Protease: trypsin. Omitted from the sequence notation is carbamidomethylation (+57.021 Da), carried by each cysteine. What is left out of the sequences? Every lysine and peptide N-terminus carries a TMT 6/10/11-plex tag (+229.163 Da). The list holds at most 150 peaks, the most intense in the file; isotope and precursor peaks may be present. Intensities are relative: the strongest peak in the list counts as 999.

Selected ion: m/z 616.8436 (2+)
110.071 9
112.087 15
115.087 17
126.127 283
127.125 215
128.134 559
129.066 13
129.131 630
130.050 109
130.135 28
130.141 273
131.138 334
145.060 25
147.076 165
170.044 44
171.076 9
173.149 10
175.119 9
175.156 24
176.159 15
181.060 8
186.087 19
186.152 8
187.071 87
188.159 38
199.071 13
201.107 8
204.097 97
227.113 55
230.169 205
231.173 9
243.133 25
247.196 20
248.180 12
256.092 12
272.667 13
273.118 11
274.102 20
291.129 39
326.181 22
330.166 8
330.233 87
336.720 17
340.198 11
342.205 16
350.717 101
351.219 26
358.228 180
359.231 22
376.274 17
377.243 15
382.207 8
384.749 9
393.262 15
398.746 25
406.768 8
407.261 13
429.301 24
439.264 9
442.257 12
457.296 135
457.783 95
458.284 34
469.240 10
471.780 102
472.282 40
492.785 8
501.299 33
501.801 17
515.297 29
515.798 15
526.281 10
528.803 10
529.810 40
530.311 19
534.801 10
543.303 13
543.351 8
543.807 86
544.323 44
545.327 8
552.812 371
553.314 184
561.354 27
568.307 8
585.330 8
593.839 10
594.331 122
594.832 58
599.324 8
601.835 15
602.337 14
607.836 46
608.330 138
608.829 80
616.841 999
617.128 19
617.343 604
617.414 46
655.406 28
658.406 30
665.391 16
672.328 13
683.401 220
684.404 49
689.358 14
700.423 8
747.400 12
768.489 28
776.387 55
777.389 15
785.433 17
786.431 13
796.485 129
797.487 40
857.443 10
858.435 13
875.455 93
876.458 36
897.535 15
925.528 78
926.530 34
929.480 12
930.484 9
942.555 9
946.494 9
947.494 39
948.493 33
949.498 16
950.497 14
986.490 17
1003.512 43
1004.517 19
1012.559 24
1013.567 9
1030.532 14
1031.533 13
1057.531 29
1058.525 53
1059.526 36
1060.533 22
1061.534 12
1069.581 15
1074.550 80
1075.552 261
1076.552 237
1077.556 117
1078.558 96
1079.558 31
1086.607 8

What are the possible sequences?
QVSRLESGQ (firm)

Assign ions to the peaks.
* 112.09 = imm(R-NH3)
* 126.13 = reporter
* 127.13 = reporter
* 128.13 = reporter
* 129.07 = y1-H2O
* 129.13 = reporter
* 130.14 = reporter
* 130.14 = reporter
* 131.14 = reporter
* 145.06 = int SG
* 147.08 = y1
* 186.09 = y2-H2O
* 187.07 = y2-NH3
* 204.10 = y2
* 230.17 = whole tag
* 231.17 = whole tag iso1
* 243.13 = int LE
* 273.12 = y3-H2O
* 274.10 = y3-NH3
* 291.13 = y3
* 330.17 = int LES
* 330.23 = a1
* 342.21 = b4-NH3²⁺
* 350.72 = b4²⁺
* 351.22 = b4²⁺ iso1
* 358.23 = b1
* 359.23 = b1 iso1
* 398.75 = b5-NH3²⁺
* 407.26 = b5²⁺
* 429.30 = a2
* 457.30 = b2
* 471.78 = b6²⁺
* 472.28 = b6²⁺ iso1
* 515.30 = b7²⁺
* 515.80 = b7²⁺ iso1
* 534.80 = b8-H2O²⁺
* 543.81 = b8²⁺
* 544.32 = b3
* 545.33 = b3 iso1
* 607.84 = precursor-H2O²⁺
* 608.33 = precursor-NH3²⁺
* 608.83 = precursor-NH3²⁺ iso1
* 616.84 = precursor²⁺
* 617.34 = precursor²⁺ iso1
* 672.33 = y6-NH3
* 683.40 = b4-NH3
* 684.40 = b4-NH3 iso1
* 689.36 = y6
* 700.42 = b4
* 776.39 = y7
* 777.39 = y7 iso1
* 796.49 = b5-NH3
* 797.49 = b5-NH3 iso1
* 857.44 = y8-H2O
* 858.44 = y8-NH3
* 875.46 = y8
* 876.46 = y8 iso1
* 925.53 = b6-NH3
* 926.53 = b6-NH3 iso1
* 942.56 = b6
* 1012.56 = b7-NH3
* 1013.57 = b7-NH3 iso1
* 1069.58 = b8-NH3
* 1086.61 = b8